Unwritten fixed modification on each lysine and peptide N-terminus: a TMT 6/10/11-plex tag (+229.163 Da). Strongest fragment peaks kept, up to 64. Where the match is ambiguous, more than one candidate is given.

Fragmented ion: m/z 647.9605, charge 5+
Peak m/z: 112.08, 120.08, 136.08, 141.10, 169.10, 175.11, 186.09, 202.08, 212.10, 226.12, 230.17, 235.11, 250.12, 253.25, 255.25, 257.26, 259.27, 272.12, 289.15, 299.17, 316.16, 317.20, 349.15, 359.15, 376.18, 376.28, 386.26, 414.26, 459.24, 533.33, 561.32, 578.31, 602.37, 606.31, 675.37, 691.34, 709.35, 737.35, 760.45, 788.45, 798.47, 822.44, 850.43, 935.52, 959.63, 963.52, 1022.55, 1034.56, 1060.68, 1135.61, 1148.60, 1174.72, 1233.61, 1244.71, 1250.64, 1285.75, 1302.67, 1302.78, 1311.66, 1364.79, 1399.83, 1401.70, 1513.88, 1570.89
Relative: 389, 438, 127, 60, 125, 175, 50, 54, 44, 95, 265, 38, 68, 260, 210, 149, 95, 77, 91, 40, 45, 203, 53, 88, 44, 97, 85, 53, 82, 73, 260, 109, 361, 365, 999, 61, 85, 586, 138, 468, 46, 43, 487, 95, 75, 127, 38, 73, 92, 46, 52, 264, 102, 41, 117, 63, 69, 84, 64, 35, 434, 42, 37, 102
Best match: DGGFMILANYIGALGNPQNTKPEK, high, 99%
Modifications: only the fixed ones; Calculated mass: 3234.7680 Da; Mass error: -0.6 ppm; Backbone bonds with an ion: 17 of 23; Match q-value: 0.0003; Organism: Pisum sativum; Measured neutral mass: 3234.766 Da; Residues the ladder does not order: D1-G3, I11-L14, P22-E23
Fragment annotation:
  120.08 imm. F
  136.08 imm. Y
  186.09 internal-AN
  212.10 internal-NP
  226.12 internal-PQ
  230.17 intact tag
  299.17 internal-LAN
  317.20 a(1)+
  349.15 internal-ANY
  376.28 y(1)+
  459.24 b(3)+
  578.31 a(4)+
  602.37 y(3)+
  606.31 b(4)+
  709.35 a(5)+
  737.35 b(5)+
  798.47 internal-PQNTK
  822.44 a(6)+
  850.43 b(6)+
  935.52 a(7)+
  959.63 y(4)+
  963.52 b(7)+
  1034.56 b(8)+
  1060.68 y(5)+
  1148.60 b(9)+
  1174.72 y(6)+
  1285.75 y(7)-NH3+
  1302.78 y(7)+
  1311.66 b(10)+
  1399.83 y(8)+
  1513.88 y(9)+
  1570.89 y(10)+

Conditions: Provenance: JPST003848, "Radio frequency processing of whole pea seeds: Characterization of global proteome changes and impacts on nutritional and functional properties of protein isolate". organism=Lathyrus oleraceus subsp. oleraceus. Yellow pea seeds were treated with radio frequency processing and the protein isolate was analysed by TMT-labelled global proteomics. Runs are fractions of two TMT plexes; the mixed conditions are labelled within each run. Recorded for this sample: material: seed protein isolate. Proteins were digested with trypsin. The data come from Q Exactive.